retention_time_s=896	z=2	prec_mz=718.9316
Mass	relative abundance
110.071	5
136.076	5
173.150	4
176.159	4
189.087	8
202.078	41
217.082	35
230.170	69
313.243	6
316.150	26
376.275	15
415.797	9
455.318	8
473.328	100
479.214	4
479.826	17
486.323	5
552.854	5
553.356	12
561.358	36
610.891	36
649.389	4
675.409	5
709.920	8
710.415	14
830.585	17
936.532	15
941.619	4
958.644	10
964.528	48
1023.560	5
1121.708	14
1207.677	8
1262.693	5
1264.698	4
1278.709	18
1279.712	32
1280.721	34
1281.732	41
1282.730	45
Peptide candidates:
1. SEVYQK(+229.16)PK(+229.16) [0.99]
Mods: a TMT 6/10/11-plex tag on K6 and a TMT 6/10/11-plex tag on K8
Monoisotopic mass: 1435.8441 Da
Matched intensity: 64%
Bond coverage: 7 of 7
Neutral mass: 1435.849 Da
Assignments: y1+ +K(+229.16) (376.275); y2+ +P (473.328); y3+ +K(+229.16) (830.585); y4+ +Q (958.644); y4++ (479.826); y5+ +Y (1121.708); y5++ (561.358); y6++ +V (610.891); y7++ +E (675.409); b2+ +SE (217.082); b3+ +V (316.150); b4+ +Y (479.214); b6+ +QK(+229.16) (964.528); y2-H2O+ (455.318); y4-NH3+ (941.619); a2+ (189.087); a6+ (936.532); prec-H2O++ (709.920); prec-NH3++ (710.415); int. QK(+229.16) (486.323); int. YQK(+229.16) (649.389); immonium Y (136.076); whole tag (230.170)

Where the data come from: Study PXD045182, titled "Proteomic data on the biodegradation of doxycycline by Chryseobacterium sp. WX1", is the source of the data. Species: Chryseobacterium sp. P567. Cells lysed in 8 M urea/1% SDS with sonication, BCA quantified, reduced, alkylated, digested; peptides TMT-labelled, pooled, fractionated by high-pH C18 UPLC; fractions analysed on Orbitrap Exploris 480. Sample details: strain: WX1; material: cells; time: 24 h; medium: doxycycline degradation medium. Proteins were proteolysed with trypsin. For these measurements the instrument was Orbitrap Exploris 480 and fragmentation was done by HCD.